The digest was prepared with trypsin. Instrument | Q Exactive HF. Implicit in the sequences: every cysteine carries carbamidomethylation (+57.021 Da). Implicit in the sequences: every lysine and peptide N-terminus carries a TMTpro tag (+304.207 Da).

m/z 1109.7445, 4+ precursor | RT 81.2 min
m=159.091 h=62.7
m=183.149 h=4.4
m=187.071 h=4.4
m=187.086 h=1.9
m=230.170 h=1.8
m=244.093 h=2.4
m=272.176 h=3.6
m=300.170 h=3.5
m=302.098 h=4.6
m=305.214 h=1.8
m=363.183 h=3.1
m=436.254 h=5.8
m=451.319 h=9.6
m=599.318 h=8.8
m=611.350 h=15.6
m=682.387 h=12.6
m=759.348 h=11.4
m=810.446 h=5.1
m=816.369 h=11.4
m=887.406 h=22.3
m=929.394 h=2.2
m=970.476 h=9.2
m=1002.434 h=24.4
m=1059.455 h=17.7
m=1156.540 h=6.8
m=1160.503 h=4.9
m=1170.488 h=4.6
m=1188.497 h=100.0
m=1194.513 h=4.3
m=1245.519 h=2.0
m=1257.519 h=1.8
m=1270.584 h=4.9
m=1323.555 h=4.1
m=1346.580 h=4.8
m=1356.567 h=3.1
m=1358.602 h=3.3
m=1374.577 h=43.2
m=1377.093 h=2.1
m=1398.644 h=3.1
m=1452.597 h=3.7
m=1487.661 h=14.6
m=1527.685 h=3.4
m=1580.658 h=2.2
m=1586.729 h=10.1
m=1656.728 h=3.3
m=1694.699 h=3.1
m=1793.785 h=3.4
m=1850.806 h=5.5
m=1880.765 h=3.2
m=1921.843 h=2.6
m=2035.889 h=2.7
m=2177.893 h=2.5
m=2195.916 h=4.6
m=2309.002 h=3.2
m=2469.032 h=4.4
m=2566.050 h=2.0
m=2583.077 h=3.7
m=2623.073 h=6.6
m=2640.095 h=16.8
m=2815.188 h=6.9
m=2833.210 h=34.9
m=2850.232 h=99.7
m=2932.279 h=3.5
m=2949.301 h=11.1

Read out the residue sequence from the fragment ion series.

The neutral mass of the precursor (m/z 1109.7445, 4+) is 4434.949 Da.

Start at 19.018 (water plus a proton) and follow the y series from the C-terminus:
y1 451.319: +432.301 = K(+304.21)
y2 611.350: +160.031 = C(+57.02)
y3 682.387: +71.037 = A
y4 810.446: +128.059 = Q
y5 970.476: +160.030 = C(+57.02)
y? 1156.540: +186.064 = possibly W, or A + D, or E + G (order not shown)
y? 1270.584: +114.044 = N
y? 1398.644: +128.060 = Q
y? 1527.685: +129.041 = E
y? 1656.728: +129.043 = E
y? 1793.785: +137.057 = H
y? 1850.806: +57.021 = G
y? 1921.843: +71.037 = A
y? 2035.889: +114.046 = N
y? 2195.916: +160.027 = C(+57.02)
y? 2309.002: +113.086 = L/I
y? 2469.032: +160.030 = C(+57.02)
y? 2583.077: +114.045 = N
y? 2640.095: +57.018 = G
y? 2850.232: +210.137 = possibly L/I + P (order not shown)
y? 2949.301: +99.069 = V
Gap from the last y ion to MH+: 1486.66 = a gap (residues unknown)

The b ladder begins at 1.007 (a proton) and is read from the N-terminus:
b1 436.254: +435.247 = M with the terminal +304.21
b2 599.318: +163.064 = Y
b3 759.348: +160.030 = C(+57.02)
b4 816.369: +57.021 = G
b5 887.406: +71.037 = A
b6 1002.434: +115.028 = D
b7 1059.455: +57.021 = G
b8 1188.497: +129.042 = E
b9 1374.577: +186.080 = W
b10 1487.661: +113.084 = L/I
b11 1586.729: +99.068 = V

What the steps support is MYCGADGEWLV<210.137>GNCLCNAGHEEQN<186.064>CQACK; they leave the rest open. Any L could be I.

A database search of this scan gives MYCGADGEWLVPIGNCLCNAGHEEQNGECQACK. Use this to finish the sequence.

PI weighs 210.137, for the gap of 210.137.
GE weighs 186.064, for the gap of 186.064.
Peptide mass: 4434.950 Da (calculated).

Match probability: 99%
Annotation: 159.091 is immonium W; 187.071 is int. AD; 244.093 is int. GAD; 272.176 is int. WL-CO; 300.170 is int. WL; 302.098 is int. DGE; 305.214 is tag ion; 436.254 is b1+; 451.319 is y1+; 599.318 is b2+; 611.350 is y2+; 682.387 is y3+; 759.348 is b3+; 810.446 is y4+; 816.369 is b4+; 887.406 is b5+; 970.476 is y5+; 1002.434 is b6+; 1059.455 is b7+; 1156.540 is y7+; 1160.503 is a8+; 1170.488 is b8-H2O+; 1188.497 is b8+; 1270.584 is y8+; 1346.580 is a9+; 1356.567 is b9-H2O+; 1374.577 is b9+; 1377.093 is y21++; 1398.644 is y9+; 1487.661 is b10+; 1527.685 is y10+; 1586.729 is b11+; 1656.728 is y11+; 1793.785 is y12+; 1850.806 is y13+; 1921.843 is y14+; 2035.889 is y15+; 2177.893 is y16-H2O+; 2195.916 is y16+; 2309.002 is y17+; 2469.032 is y18+; 2566.050 is y19-NH3+; 2583.077 is y19+; 2623.073 is y20-NH3+; 2640.095 is y20+; 2833.210 is y22-NH3+; 2850.232 is y22+; 2932.279 is y23-NH3+; 2949.301 is y23+